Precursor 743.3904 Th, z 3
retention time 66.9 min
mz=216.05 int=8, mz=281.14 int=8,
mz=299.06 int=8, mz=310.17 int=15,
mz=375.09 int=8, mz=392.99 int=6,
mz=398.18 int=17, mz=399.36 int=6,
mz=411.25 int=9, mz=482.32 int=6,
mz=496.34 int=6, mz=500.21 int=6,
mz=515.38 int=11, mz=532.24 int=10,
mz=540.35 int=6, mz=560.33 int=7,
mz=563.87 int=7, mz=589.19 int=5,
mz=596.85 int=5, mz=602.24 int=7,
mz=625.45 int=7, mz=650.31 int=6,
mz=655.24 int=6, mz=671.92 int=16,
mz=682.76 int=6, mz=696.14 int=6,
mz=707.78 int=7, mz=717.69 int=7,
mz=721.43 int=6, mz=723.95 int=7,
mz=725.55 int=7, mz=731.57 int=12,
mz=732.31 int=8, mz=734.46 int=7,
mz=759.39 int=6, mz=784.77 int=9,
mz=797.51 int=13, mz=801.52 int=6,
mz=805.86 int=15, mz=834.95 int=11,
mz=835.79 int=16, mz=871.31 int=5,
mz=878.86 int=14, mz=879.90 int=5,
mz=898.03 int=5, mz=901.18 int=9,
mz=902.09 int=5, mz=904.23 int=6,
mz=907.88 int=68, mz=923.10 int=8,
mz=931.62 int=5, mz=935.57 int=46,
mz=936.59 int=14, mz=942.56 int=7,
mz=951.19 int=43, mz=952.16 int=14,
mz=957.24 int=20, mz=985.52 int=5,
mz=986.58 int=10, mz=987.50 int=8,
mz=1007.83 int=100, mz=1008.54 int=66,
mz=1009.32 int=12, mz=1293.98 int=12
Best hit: LTITMTFDELKPTLDQAYK - 0.99
Mods: none
Elemental formula: C101H162N22O32S
Theoretical neutral mass: 2227.1446 Da
Share of listed intensity explained: 35%
Bonds covered: 8 of 18
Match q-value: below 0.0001
Taxon: Cutibacterium granulosum
Order not fixed by the main ion series: L1-T2, T4-M5, F7-E9, L10-K11, T13-A17, Y18-K19
Peaks accounted for:
310.17 → y2+
411.25 → b4-H2O+
532.24 → y9++ or a5+
560.33 → b5+
589.19 → y10++
696.14 → b12++
784.77 → y13++
834.95 → y14++
935.57 → y8+
936.59 → y8+ M+1
951.19 → y16++
1007.83 → y17++
1293.98 → b11+

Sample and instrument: The sample is from Cutibacterium granulosum DSM 20700. The peptides result from digestion with trypsin. Instrument: Orbitrap Fusion Lumos (fragmentation by CID). The fragment scans are low resolution (about ±0.5 m/z).